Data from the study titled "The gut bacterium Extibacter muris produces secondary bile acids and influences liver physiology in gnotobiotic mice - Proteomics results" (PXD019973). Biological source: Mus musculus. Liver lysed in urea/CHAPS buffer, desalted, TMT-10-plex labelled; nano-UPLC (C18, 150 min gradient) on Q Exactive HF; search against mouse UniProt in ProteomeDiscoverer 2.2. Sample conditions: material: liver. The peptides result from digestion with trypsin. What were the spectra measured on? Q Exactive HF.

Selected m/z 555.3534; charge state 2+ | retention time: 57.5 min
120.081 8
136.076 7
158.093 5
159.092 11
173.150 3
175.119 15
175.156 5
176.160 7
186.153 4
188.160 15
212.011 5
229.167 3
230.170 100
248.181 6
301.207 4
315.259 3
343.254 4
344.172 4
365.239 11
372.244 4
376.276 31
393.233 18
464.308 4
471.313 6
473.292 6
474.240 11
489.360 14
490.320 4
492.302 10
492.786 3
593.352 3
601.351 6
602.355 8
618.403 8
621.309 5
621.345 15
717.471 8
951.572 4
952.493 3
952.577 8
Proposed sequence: HVRDLLK(tmt)
Estimated confidence: 80%
Alternative assignments: none of these - 20%
Assigned peaks: 230.170 (tag ion); 376.276 (y1); 393.233 (b3); 621.345 (b5); 489.360 (y2); 365.239 (a3); 717.471 (y4); 593.352 (a5)